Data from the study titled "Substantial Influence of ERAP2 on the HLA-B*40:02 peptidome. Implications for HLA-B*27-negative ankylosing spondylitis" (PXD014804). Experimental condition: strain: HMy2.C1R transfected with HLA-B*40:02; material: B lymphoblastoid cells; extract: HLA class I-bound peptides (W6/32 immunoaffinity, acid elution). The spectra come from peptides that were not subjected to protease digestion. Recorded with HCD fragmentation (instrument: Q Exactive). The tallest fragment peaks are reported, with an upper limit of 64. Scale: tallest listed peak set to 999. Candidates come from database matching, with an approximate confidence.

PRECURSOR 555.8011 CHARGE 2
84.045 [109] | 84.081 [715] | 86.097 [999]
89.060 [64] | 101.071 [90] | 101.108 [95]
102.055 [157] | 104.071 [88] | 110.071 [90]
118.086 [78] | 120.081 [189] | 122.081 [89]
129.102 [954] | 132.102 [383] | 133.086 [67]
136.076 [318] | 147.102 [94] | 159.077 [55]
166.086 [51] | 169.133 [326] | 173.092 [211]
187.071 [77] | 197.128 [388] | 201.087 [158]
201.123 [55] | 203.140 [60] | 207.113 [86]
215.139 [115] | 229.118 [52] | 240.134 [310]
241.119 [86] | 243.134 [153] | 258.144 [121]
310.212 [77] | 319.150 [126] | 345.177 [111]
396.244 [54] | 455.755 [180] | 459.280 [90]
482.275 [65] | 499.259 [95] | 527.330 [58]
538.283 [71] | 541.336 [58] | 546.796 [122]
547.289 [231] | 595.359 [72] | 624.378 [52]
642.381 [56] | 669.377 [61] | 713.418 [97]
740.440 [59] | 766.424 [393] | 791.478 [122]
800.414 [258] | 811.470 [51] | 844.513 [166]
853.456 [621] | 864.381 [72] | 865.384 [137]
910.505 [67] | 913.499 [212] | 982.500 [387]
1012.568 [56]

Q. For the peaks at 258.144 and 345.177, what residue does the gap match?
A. Subtraction gives 87.033, which matches the residue mass of serine (S) (87.032).

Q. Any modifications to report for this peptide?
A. Negative.

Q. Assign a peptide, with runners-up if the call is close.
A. KESPFFRSL [99%]

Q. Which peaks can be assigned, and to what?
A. 132.10 = y1+ | 669.38 = y5+ | 766.42 = y6+ | 853.46 = y7+ | 982.50 = y8+ | 258.14 = b2+ | 345.18 = b3+ | 201.12 = y2-H2O+ | 240.13 = b2-H2O+ | 241.12 = b2-NH3+ | 101.11 = a1+ | 546.80 = precursor-H2O++ | 547.29 = precursor-NH3++ | 84.05 = imm E-H2O | 84.08 = imm K-NH3 | 86.10 = imm L/I | 102.06 = imm E | 120.08 = imm F

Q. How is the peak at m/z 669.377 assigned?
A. m/z 669.377 is labelled y5+, which refers to the last 5 residues (FFRSL), charge 1+.